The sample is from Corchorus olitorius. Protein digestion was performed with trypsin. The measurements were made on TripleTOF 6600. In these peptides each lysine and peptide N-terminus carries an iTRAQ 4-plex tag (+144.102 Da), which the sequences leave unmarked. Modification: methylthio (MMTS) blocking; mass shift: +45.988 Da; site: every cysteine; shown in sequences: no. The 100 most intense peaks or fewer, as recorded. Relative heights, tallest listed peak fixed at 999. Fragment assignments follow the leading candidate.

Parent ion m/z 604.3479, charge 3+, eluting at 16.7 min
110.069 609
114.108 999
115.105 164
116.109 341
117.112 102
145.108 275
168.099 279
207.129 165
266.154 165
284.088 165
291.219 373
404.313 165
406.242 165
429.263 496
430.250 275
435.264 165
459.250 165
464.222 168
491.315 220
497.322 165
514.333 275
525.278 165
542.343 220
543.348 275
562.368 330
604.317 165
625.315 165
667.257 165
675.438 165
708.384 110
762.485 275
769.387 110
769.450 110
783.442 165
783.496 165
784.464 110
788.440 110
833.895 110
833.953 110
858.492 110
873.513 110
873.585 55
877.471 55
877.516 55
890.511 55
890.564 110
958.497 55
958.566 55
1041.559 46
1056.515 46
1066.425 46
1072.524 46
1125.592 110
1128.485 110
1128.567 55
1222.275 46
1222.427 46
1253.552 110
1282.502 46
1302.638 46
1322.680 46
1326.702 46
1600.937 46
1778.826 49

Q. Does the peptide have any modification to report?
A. Modifications to report: none.

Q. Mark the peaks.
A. [(110.069, "immonium H"), (114.108, "tag reporter"), (115.105, "tag reporter"), (116.109, "tag reporter"), (117.112, "tag reporter"), (145.108, "whole tag"), (291.219, "y(1)"), (404.313, "y(2)"), (429.263, "b(3)"), (491.315, "y(3)"), (525.278, "b(9)^2"), (542.343, "b(4)"), (562.368, "y(4)"), (625.315, "b(11)^2"), (675.438, "y(5)"), (762.485, "y(6)"), (783.442, "b(7)"), (873.513, "y(7)-H2O")]

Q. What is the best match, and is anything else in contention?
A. IGNIPSGHESLASIK
Probability correct: 0.99

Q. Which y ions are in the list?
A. y1, y2, y3, y4, y5 and y6.

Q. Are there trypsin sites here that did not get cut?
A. None were missed.